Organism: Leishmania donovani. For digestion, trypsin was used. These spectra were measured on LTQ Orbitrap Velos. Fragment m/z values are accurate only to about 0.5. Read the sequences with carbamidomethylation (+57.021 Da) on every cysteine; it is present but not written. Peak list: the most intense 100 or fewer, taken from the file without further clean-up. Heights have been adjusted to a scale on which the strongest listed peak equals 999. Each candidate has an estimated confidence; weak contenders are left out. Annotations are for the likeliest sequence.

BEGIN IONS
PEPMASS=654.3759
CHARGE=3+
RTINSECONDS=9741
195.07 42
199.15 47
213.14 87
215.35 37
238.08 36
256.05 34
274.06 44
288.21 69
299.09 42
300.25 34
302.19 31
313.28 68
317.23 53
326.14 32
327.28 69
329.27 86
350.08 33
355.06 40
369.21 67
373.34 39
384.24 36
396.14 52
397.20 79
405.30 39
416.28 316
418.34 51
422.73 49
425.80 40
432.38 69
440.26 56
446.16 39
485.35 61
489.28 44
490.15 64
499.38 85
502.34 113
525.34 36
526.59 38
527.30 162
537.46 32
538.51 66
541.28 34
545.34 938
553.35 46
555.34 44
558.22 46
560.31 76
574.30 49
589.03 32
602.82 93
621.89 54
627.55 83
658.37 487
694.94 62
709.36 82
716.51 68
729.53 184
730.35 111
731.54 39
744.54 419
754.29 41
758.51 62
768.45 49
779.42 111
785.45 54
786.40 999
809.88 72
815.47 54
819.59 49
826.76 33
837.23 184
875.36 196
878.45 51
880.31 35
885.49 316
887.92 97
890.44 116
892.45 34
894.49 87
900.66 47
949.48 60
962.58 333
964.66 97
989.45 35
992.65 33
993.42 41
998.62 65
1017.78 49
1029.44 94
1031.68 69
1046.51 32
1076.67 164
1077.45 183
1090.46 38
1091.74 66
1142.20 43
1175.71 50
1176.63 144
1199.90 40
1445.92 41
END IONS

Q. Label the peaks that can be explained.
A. y2 +LR (288.21), y3 +Q (416.28), y4 +E (545.34), y5 +L (658.37), y6 +A (729.53), y7 +G (786.40), y8 +V (885.49), y9 +L (998.62), y14 2+ (758.51), y16 2+ +CV (887.92), b4 (446.16), b10 (1076.67), b11 +V (1175.71), b14 2+ +GAL (709.36), b16 2+ +EQ (837.23), b17 2+ +L (894.49), y4-H2O (527.30), y7-H2O (768.45), y6 isotope (730.35)

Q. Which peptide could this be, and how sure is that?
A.
* VSCVAPHVLLVGALEQLR (secure, 99%)

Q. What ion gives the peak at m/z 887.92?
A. The ion y16 2+ accounts for m/z 887.92: the last 16 residues (CVAPHVLLVGALEQLR), charge 2+.

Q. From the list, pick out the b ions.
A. b4, b10, b11, b14, b16 and b17.

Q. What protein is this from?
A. Aminopeptidase, putative (CGC21_0925, A0A3S7WRP1), residues 37 to 54; the same sequence is also encoded elsewhere (other genes: 3).

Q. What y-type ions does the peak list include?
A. y2, y3, y4, y5, y6, y7, y8, y9, y14 and y16.